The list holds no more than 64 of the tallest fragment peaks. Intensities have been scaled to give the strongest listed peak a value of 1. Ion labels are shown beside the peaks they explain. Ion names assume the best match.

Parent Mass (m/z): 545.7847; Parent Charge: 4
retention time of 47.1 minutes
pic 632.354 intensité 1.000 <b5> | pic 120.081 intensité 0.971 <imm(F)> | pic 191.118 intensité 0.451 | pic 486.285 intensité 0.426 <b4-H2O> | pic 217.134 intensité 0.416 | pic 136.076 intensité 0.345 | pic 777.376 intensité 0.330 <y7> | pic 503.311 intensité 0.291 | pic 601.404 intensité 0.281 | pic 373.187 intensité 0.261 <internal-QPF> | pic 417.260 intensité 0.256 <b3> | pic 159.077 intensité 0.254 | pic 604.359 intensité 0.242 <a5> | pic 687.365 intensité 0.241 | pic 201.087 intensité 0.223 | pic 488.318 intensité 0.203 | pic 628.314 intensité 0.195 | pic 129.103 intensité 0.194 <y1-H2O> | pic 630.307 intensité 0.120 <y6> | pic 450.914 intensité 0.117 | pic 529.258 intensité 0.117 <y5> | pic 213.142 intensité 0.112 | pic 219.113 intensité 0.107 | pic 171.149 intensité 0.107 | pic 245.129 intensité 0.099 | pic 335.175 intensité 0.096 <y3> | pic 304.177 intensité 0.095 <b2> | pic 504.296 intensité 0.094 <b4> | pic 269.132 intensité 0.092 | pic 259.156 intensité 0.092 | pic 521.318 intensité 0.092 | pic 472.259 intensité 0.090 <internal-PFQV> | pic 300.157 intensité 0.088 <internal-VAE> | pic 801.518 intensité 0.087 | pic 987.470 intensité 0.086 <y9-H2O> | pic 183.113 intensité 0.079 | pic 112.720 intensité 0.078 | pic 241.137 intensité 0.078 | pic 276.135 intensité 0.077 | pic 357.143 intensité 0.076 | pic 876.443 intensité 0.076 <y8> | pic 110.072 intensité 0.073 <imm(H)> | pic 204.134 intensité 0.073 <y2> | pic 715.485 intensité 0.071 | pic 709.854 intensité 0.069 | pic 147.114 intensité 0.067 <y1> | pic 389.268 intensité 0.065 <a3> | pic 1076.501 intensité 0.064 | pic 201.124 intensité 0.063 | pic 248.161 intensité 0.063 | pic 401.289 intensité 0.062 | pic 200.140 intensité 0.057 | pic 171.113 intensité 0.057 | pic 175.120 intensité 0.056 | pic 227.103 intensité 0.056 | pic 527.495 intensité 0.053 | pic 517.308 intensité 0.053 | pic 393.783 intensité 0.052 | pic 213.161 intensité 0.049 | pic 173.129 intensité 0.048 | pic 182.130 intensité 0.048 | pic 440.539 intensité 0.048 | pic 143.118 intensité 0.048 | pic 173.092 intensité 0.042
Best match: RFLSQPFQVAEVFTGHMGK as its M+1 isotope, 90%
Protein's organism: Homo sapiens | Order not fixed by the main ion series: R1-F2, P6-E11, G15-H16

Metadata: Source species: Homo sapiens. Fragmented by HCD.